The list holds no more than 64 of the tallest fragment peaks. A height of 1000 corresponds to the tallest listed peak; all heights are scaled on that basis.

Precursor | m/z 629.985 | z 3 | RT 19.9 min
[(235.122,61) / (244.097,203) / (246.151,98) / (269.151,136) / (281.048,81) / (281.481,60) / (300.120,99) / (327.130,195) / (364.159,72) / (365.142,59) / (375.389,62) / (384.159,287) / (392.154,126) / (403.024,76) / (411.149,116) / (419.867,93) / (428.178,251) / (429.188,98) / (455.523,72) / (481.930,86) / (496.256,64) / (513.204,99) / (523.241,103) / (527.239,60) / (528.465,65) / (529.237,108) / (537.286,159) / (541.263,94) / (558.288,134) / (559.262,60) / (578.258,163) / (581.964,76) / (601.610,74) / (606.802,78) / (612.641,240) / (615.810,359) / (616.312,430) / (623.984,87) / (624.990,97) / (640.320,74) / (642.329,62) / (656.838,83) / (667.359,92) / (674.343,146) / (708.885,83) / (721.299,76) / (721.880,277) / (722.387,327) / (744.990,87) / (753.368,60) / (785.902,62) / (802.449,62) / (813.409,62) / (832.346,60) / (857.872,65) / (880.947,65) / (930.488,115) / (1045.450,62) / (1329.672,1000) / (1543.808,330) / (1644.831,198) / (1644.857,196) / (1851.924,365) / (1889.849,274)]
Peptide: ENTTIVDGAGQKAEIDAR
Est. probability: 99%
Formula: C77H130N24O31
Monoisotopic mass: 1886.9334 Da
Matched intensity: 49%
Bond coverage: 9 of 17
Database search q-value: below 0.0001
From protein: Chaperonin GroEL (groEL, P0CB35)
Residues whose order the peaks leave open: E1-N2, G8-G10, A13-R18
Fragment annotation:
- b2, 244.097
- b3-H2O, 327.130
- b4-H2O, 428.178
- b5-H2O, 541.263
- y11++, 558.288
- b5, 559.262
- y12-H2O++, 606.802
- y12++, 615.810
- y12++ 13C, 616.312
- prec-H2O+++, 623.984
- b6-H2O, 640.320
- y13-NH3++, 656.838
- y6, 674.343
- y14++, 721.880
- y14++ 13C, 722.387
- y7, 802.449
- y8, 930.488
- y13, 1329.672
- y15, 1543.808
- y16, 1644.857

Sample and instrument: This one is from Brucella abortus. Conditions of this sample: material: cell lysate; extract: Strep-tag affinity pull-down of MpcA (MagStrep XT beads). Proteins were proteolysed with trypsin. The spectra were recorded on timsTOF Pro.